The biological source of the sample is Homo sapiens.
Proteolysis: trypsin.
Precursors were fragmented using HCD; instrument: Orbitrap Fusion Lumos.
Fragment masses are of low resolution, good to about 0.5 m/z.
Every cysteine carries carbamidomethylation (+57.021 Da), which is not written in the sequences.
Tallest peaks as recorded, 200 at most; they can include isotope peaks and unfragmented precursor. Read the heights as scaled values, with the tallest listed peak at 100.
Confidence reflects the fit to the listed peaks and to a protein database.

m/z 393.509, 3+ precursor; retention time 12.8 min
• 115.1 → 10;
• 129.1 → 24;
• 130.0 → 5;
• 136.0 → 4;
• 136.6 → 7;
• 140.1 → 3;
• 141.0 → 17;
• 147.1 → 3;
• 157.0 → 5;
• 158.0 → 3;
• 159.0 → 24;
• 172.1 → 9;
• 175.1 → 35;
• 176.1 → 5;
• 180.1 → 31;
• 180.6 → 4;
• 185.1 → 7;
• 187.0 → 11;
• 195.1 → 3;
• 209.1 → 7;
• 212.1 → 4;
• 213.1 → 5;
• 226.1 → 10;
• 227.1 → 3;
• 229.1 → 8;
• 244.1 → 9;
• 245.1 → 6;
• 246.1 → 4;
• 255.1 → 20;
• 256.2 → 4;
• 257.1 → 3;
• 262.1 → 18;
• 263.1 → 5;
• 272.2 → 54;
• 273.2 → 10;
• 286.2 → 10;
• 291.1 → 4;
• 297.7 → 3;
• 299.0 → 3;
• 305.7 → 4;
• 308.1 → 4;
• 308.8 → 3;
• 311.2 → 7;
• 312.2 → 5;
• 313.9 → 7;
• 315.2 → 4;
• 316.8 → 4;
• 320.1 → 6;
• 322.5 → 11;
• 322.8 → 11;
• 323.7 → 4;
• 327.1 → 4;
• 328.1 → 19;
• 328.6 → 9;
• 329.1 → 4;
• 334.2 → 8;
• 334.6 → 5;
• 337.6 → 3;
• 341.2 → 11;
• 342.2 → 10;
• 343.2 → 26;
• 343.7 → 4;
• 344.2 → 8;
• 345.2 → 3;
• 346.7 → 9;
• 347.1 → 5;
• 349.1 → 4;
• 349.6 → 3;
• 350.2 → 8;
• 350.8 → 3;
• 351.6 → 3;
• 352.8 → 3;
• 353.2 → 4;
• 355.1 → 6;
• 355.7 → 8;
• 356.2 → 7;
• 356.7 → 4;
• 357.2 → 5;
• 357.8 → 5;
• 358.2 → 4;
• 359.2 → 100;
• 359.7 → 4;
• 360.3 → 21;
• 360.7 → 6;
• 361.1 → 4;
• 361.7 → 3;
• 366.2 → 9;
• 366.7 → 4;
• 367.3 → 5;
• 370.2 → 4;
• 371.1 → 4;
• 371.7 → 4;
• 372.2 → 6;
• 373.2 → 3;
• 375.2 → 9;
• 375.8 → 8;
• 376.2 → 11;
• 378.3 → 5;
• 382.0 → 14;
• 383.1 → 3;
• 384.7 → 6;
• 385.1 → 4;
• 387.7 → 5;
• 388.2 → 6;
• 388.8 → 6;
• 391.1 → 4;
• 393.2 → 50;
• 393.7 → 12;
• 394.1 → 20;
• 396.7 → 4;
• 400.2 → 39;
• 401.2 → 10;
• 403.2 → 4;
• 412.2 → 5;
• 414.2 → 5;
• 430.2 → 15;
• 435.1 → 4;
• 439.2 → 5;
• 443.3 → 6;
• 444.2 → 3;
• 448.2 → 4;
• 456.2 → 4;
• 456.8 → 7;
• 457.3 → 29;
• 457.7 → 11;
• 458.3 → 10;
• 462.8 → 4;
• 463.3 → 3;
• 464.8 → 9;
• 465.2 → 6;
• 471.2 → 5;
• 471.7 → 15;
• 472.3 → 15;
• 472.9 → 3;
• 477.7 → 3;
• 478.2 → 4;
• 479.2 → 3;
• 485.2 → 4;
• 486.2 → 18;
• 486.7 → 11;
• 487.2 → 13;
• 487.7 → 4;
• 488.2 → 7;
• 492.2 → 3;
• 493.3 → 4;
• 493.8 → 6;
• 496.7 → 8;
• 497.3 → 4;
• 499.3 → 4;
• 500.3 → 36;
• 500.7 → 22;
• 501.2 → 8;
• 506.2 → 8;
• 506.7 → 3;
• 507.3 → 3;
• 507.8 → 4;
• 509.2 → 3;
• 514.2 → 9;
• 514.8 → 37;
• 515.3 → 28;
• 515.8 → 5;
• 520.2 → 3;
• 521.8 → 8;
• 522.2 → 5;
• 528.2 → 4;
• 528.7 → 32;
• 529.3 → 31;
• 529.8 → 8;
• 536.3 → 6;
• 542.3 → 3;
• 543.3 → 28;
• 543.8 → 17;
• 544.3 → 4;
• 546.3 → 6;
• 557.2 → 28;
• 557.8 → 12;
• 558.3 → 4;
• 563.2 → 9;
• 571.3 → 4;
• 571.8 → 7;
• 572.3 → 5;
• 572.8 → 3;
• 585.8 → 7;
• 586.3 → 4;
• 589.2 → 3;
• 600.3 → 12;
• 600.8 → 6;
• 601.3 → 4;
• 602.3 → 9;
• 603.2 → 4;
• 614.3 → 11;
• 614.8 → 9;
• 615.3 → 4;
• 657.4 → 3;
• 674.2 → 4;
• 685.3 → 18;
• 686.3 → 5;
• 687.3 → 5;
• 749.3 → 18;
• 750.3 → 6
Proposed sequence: GEDKM(ox)DGAPSR - very strong, 99%
Chemical formula: C45H75N15O20S
Explained intensity: 17%
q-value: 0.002
From protein: Polypyrimidine tract-binding protein 2 (PTBP2, Q9UKA9)
Location: 49-59
Taxon: Homo sapiens
Precursor neutral mass: 1177.505 Da
Fragment annotation:
175.1	y1+
262.1	y2+
359.2	y3+
180.1	y3++
602.3	y6+
496.7	y9++
187.0	b2+
346.7	b6++
341.2	y3-H2O+
159.0	a2+
244.1	y5++ or y2-H2O+
375.2	b7++ or y7++
430.2	y4+ or b4+
749.3	y7+ or b7+
603.2	y6+ 13C